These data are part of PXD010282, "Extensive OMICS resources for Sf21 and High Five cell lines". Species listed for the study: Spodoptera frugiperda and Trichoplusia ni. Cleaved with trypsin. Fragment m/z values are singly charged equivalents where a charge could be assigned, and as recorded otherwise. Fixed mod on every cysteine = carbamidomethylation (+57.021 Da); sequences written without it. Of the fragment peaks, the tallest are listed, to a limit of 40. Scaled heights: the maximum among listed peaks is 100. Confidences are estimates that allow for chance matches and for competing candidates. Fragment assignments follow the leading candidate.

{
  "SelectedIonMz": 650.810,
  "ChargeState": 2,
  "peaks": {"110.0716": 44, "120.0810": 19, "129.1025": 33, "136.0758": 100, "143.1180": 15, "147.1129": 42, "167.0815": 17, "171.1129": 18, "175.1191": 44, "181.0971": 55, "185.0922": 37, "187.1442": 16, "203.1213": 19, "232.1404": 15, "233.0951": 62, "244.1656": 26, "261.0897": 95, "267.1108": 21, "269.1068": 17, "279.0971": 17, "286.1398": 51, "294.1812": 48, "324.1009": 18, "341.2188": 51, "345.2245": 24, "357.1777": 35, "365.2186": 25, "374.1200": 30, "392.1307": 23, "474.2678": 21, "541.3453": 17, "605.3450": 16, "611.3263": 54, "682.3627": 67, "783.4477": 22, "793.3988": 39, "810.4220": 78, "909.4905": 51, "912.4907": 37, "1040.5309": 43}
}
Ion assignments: 110.0716: imm(H), 143.1180: internal LG-CO, 171.1129: internal LG, 175.1191: y1, 232.1404: y2, 233.0951: a2, 261.0897: b2, 267.1108: internal HE, 345.2245: y3, 374.1200: b3-H2O, 392.1307: b3, 474.2678: y4, 611.3263: y5, 682.3627: y6, 793.3988: y7-NH3, 810.4220: y7, 909.4905: y8, 1040.5309: y9
Sequences that fit:
  EMMVQAHELGR: 99%
PTMs: none; Theoretical neutral mass: 1299.6064 Da; Neutral mass: 1299.605 Da